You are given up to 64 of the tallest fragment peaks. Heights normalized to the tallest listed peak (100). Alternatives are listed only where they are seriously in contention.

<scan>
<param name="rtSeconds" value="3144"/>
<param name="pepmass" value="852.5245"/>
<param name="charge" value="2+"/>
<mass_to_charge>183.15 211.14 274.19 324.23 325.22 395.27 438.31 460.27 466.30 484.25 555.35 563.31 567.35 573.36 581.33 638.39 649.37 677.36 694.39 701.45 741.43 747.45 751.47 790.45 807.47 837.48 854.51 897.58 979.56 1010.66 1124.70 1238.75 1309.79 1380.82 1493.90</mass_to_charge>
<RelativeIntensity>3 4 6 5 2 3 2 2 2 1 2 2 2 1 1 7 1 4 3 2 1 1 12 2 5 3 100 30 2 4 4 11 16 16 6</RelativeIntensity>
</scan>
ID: PLLAANNIPVKIEAIK (prob. 99%)
Mods: none | Bond coverage: 10 of 15 | Cleavage: one end was not made by the enzyme | Order not shown by the fragments: P1-L2, P9-V10, E13-K16
Annotated peaks:
183.15 a2
211.14 b2
324.23 b3
325.22 int(PVK)
395.27 b4
438.31 a5
460.27 y4
466.30 b5
555.35 y5-H2O
563.31 b6-NH3
573.36 y5
638.39 int(PVKIEA)
677.36 b7-NH3
694.39 b7
701.45 y6
747.45 y14^2
790.45 b8-NH3
807.47 b8
897.58 y8
1010.66 y9
1124.70 y10
1238.75 y11
1309.79 y12
1380.82 y13
1493.90 y14

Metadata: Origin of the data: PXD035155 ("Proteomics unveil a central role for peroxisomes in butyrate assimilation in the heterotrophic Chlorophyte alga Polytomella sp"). In terms of species, the sample is from Polytomella sp. SAG 198.80. Sample details: strain: SAG 198.80; material: cells; medium: HBP medium with butyrate (1 gC/L); time: exponential growth phase. enzyme=trypsin. Which instrument? Q Exactive HF.